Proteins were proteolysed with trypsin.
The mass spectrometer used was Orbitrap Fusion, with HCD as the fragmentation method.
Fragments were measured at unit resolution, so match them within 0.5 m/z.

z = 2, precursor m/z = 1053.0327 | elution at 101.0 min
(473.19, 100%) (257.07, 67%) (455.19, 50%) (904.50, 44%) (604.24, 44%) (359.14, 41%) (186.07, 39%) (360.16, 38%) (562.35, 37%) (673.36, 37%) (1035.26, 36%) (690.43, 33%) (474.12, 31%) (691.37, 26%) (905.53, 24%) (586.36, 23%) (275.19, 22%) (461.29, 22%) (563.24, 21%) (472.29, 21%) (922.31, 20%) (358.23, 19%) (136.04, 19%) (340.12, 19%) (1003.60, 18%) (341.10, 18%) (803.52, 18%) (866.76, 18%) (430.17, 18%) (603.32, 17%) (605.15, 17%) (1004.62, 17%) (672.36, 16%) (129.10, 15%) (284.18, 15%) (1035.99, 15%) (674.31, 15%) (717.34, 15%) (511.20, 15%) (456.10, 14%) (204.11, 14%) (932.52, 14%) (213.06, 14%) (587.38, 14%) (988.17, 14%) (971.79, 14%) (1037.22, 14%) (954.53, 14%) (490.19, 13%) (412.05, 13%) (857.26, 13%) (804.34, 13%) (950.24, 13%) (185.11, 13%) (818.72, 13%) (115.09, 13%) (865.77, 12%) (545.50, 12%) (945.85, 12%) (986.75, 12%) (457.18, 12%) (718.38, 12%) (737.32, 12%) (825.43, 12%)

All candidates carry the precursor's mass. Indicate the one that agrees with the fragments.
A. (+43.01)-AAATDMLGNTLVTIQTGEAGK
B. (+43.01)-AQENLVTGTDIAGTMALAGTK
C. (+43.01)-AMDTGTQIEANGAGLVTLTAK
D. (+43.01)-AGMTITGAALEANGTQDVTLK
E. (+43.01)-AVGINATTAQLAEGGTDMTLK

It's A: (+43.01)-AAATDMLGNTLVTIQTGEAGK. In terms of matched b and y ions, the counts are 15 for A, 2 for B, 1 for C, 2 for D and 3 for E.

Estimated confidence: high, 90%
Peak assignments:
y2: 204.11
y3: 275.19
y5: 461.29
y6: 562.35
y7: 690.43
y8: 803.52
y9: 904.50
y10: 1003.60
b1: 115.09
b2: 186.07
b3: 257.07
b4: 358.23
b5: 473.19
b6: 604.24
b7: 717.34
y1-H2O: 129.10
y7-H2O: 672.36
y7-NH3: 673.36
b4-H2O: 340.12
b5-H2O: 455.19
b5-H2O isotope: 456.10
b5 isotope: 474.12
b6 isotope: 605.15
y7-NH3 isotope: 674.31
y9 isotope: 905.53